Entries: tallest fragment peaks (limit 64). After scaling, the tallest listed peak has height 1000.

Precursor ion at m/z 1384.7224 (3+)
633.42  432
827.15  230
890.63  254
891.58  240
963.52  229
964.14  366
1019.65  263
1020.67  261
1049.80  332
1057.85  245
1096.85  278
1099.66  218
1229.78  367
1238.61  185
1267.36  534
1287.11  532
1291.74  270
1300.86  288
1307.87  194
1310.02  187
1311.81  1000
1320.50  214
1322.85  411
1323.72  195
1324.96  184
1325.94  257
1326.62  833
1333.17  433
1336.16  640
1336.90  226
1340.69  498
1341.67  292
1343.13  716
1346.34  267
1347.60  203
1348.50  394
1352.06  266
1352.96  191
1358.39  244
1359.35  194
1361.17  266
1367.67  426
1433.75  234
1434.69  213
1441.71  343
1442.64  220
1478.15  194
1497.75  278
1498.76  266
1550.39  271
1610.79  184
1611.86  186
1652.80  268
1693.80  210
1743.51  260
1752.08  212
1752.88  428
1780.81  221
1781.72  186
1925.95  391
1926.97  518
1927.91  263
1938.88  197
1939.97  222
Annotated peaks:
827.15: b12^2+
963.52: y17^2+
1057.85: b17^2+
1433.75: b24^2+
1497.75: y13
1498.76: y13 isotope
1610.79: y14
1611.86: y14 isotope
1652.80: b12
1780.81: b14
1781.72: b14 isotope
1925.95: y17
1926.97: b15-NH3
1927.91: b15-NH3 isotope
Proposed sequence: [TMTpro]-NSEAAMLQELNFGAYLGLPAFLLPLNQEDNTNLAR, probability 60%

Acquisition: Sample from Homo sapiens. Recorded for this sample: strain: HEK293T; material: cultured cells; extract: AHA-labelled newly synthesized proteins, streptavidin enrichment. Proteins were digested with trypsin. Instrument used: Orbitrap Fusion Lumos. Fragmentation used: CID. Low-resolution MS/MS; allow 0.5 m/z on fragment masses.